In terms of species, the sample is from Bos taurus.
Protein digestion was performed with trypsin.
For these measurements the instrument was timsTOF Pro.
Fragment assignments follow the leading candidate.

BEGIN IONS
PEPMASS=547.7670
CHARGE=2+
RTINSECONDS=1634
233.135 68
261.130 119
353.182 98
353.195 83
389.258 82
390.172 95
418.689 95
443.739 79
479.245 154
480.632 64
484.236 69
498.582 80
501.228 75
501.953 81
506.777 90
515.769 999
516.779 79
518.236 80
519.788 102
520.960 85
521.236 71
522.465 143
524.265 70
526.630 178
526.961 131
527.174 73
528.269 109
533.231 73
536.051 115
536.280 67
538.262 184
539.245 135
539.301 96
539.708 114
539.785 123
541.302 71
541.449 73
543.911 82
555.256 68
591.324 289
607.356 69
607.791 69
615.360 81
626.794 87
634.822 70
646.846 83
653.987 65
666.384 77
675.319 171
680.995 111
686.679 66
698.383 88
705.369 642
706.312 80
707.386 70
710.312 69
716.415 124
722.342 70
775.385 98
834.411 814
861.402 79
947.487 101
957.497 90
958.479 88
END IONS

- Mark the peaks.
  233.14: a2 | 261.13: b2 | 353.18: y5++ | 389.26: y3 | 390.17: b3 | 515.77: precursor-CH4SO++ | 539.25: precursor-NH3++ | 591.32: y4 | 705.37: y5 | 834.41: y6 | 947.49: y7

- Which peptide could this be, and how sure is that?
  M(+15.99)LENW(+15.99)ITR
P(correct): 0.90
Runners-up: none

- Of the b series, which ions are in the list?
  b2 and b3.

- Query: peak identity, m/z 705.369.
  m/z 705.369 is identified as y5, representing the last 5 residues (NWITR), charge 1+.